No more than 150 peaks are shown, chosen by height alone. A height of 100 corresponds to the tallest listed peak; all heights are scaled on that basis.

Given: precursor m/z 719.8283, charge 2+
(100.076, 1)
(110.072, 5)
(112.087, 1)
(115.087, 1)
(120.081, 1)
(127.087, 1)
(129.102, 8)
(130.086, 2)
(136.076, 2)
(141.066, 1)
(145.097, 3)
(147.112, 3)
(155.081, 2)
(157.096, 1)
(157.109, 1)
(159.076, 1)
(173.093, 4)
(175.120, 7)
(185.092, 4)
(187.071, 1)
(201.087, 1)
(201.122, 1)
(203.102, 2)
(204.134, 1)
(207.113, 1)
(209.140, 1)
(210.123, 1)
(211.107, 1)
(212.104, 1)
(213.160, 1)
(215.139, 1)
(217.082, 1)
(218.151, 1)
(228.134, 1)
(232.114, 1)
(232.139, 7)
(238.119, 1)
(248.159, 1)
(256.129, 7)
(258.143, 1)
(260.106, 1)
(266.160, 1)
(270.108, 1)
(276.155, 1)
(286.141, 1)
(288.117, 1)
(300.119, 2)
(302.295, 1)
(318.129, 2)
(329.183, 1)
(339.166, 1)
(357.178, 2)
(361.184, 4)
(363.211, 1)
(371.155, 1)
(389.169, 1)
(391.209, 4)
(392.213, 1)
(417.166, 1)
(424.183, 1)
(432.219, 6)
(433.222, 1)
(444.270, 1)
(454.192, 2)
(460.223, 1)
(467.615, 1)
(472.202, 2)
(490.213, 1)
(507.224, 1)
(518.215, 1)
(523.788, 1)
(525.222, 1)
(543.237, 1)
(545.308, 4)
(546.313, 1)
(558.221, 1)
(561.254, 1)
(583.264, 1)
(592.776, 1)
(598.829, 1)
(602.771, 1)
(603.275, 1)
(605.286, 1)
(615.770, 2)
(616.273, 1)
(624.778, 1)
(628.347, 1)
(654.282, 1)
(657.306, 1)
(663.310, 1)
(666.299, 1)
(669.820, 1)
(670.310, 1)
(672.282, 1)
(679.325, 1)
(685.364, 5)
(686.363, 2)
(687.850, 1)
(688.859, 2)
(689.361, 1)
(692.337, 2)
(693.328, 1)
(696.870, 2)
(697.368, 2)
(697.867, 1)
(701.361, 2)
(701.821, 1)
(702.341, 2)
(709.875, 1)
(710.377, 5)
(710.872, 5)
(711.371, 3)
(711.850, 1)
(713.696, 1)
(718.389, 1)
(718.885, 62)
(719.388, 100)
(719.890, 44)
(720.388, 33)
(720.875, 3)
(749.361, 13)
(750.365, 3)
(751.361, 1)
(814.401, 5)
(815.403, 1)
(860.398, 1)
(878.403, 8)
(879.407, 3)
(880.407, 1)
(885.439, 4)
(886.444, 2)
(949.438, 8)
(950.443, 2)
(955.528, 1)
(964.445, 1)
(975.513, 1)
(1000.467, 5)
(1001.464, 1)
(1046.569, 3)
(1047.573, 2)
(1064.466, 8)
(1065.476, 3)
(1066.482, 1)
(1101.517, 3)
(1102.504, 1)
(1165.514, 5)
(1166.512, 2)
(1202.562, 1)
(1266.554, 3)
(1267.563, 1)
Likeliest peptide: ATTTDAEGM[+15.9949]IAEGR, near certain
Mods: oxidation on M9
Formula: C56H95N17O25S
Theoretical neutral mass: 1437.6406 Da
Precursor mass error: +1.0 ppm
Share of listed intensity explained: 33%
Bonds covered: 12 of 13
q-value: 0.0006
Explained peaks: [(112.09, "imm R-NH3"), (145.10, "a2"), (155.08, "b2-H2O"), (157.11, "y1-H2O"), (159.08, "int. DA-CO"), (173.09, "b2"), (175.12, "y1"), (185.09, "int. TT-H2O"), (187.07, "int. DA"), (201.09, "int. AE"), (203.10, "int. TT"), (217.08, "int. TD"), (232.14, "y2"), (256.13, "b3-H2O"), (270.11, "int. TDA-H2O"), (288.12, "int. TDA"), (300.12, "int. TTD-H2O"), (318.13, "int. TTD"), (357.18, "b4-H2O"), (361.18, "y3"), (389.17, "int. TTDA"), (432.22, "y4"), (433.22, "y4 isotope"), (472.20, "b5-H2O"), (490.21, "b5"), (543.24, "b6-H2O"), (545.31, "y5"), (546.31, "y5 isotope"), (561.25, "b6"), (583.26, "y11++"), (624.78, "y12-H2O++"), (672.28, "b7-H2O"), (685.36, "y7-CH4SO"), (686.36, "y7-CH4SO isotope"), (692.34, "y6"), (749.36, "y7"), (750.37, "y7 isotope"), (751.36, "y7 2nd isotope"), (814.40, "y8-CH4SO"), (815.40, "y8-CH4SO isotope"), (860.40, "y8-H2O"), (878.40, "y8"), (879.41, "y8 isotope"), (880.41, "y8 2nd isotope"), (885.44, "y9-CH4SO"), (886.44, "y9-CH4SO isotope"), (949.44, "y9"), (950.44, "y9 isotope"), (1000.47, "y10-CH4SO"), (1001.46, "y10-CH4SO isotope"), (1064.47, "y10"), (1065.48, "y10 isotope"), (1066.48, "y10 2nd isotope"), (1101.52, "y11-CH4SO"), (1165.51, "y11"), (1166.51, "y11 isotope"), (1202.56, "y12-CH4SO"), (1266.55, "y12"), (1267.56, "y12 isotope")]

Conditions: Protein digestion was performed with trypsin.